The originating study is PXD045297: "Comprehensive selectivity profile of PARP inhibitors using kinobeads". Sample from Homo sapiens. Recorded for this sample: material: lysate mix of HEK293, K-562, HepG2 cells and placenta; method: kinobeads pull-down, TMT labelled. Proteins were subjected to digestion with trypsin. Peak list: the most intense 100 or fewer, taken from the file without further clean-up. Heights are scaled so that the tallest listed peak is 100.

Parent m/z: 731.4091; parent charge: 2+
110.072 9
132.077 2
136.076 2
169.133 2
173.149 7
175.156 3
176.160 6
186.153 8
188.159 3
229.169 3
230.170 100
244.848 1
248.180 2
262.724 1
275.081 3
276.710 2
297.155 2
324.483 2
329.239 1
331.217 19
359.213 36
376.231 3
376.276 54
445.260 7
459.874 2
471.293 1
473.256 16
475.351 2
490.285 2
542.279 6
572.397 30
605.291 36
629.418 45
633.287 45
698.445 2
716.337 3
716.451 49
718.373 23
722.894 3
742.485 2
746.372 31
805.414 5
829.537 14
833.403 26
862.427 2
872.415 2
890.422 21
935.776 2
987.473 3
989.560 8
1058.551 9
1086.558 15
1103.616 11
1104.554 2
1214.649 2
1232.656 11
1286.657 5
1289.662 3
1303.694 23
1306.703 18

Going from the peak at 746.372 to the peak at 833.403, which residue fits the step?
Subtraction gives 87.031, which matches the residue mass of serine (S) (87.032).

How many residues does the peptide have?
It has 9 residues.

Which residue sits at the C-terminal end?
Lysine [K].

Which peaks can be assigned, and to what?
230.170 = intact tag; 275.081 = int NC(cam); 331.217 = a1+; 359.213 = b1+; 376.276 = y1+; 445.260 = a2+; 473.256 = b2+; 572.397 = y3+; 605.291 = a3+; 629.418 = y4+; 633.287 = b3+; 698.445 = y5-H2O+; 716.451 = y5+; 718.373 = a4+; 722.894 = precursor-NH3++; 746.372 = b4+; 805.414 = a5+; 829.537 = y6+; 833.403 = b5+; 862.427 = a6+; 872.415 = b6-H2O+; 890.422 = b6+; 987.473 = b7+; 989.560 = y7+; 1103.616 = y8+

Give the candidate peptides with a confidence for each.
{"(tmt)-ENC(cam)ISGPVK(tmt)": 0.99}

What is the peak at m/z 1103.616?
The ion y8+ accounts for m/z 1103.616: the last 8 residues (NCISGPVK), charge 1+.

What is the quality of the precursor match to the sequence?
The computed m/z is 731.4104; the error is therefore -1.8 ppm.

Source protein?
Aurora kinase A (AURKA, O14965), residues 6 to 14.